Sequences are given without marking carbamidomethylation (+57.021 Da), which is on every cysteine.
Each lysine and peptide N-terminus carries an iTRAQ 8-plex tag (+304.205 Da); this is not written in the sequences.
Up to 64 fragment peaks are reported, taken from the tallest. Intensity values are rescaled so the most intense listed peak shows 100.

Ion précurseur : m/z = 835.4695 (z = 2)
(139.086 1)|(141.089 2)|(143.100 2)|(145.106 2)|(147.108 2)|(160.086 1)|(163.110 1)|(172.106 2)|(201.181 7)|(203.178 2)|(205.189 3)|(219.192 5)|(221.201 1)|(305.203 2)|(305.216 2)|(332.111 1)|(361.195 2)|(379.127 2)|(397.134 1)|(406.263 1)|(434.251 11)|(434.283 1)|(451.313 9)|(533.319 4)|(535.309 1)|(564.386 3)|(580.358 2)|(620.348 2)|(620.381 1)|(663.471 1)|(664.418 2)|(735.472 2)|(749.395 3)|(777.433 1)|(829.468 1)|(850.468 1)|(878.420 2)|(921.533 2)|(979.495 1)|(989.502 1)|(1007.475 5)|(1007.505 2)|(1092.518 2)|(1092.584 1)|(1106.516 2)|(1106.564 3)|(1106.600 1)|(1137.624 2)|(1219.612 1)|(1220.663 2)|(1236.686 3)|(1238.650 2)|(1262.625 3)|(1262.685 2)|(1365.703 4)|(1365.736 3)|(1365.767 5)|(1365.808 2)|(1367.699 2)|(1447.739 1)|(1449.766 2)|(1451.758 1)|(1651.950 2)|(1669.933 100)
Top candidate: EVSEEEVLK, probability 0.99
Modified residues: only the fixed ones
Matched intensity: 59%
Precursor neutral mass: 1668.924 Da
Order not shown by the fragments: V7-L8
Peak annotations:
y_1	451.313
y_3	663.471
y_5	921.533
y_7	1137.624
y_8	1236.686
b_1	434.251
b_2	533.319
b_3	620.348
b_4	749.395
b_5	878.420
b_6	1007.475
b_8	1219.612
y_1-NH3	434.283
a_1	406.263
p	1669.933

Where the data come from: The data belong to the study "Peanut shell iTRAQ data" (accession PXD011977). Biological source: Arachis hypogaea. Experimental condition: run type: fraction series; material: shell; extract: high-pH reversed-phase peptide fraction; itraq channels: mixed treatment conditions. The proteins were cleaved with trypsin. MS used: TripleTOF 5600.